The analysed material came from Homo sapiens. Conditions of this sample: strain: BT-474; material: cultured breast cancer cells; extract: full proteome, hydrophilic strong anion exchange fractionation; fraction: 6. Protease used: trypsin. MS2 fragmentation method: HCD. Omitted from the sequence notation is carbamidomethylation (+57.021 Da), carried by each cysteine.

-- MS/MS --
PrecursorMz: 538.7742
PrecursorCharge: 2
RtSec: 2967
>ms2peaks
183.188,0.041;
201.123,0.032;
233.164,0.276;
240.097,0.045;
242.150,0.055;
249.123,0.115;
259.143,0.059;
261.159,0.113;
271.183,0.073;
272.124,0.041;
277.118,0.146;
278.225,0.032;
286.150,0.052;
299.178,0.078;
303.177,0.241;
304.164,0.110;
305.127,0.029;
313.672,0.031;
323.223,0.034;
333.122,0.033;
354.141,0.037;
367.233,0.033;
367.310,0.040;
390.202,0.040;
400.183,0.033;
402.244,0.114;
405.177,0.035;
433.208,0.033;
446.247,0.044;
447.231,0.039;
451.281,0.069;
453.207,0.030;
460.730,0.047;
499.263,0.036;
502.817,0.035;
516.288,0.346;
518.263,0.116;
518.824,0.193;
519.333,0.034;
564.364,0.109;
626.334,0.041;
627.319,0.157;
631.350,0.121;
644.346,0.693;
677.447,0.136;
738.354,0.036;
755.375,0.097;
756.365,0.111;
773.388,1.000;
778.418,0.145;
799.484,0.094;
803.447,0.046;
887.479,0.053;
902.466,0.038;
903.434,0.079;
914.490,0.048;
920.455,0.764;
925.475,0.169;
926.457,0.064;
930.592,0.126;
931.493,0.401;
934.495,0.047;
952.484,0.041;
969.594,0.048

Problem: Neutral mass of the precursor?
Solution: M = (m/z − 1.00728) × 2 = 1075.534 Da.

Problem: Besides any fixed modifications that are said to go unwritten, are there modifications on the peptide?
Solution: Yes. Present: carbamylation on the N-terminus.

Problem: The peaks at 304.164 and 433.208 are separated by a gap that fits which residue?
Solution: gap=129.044; residue=glutamate (E); residue mass=129.043

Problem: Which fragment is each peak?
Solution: int(FE-CO) 249.12, int(FE) 277.12, y(2) 303.18, b(2) 304.16, y(3) 402.24, int(FEQ) 405.18, b(3) 433.21, y(7) 2+ 460.73, y(4)-NH3 499.26, y(4) 516.29, y(5)-NH3 627.32, y(5) 644.35, y(6)-H2O 755.38, b(6)-H2O 756.37, y(6) 773.39, y(7)-NH3 903.43, y(7) 920.46

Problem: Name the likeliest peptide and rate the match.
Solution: (carb)-LFEQNVQR (99%)

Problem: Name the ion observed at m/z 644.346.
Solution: It is y(5) at m/z 644.346: the last 5 residues (QNVQR), charge 1+.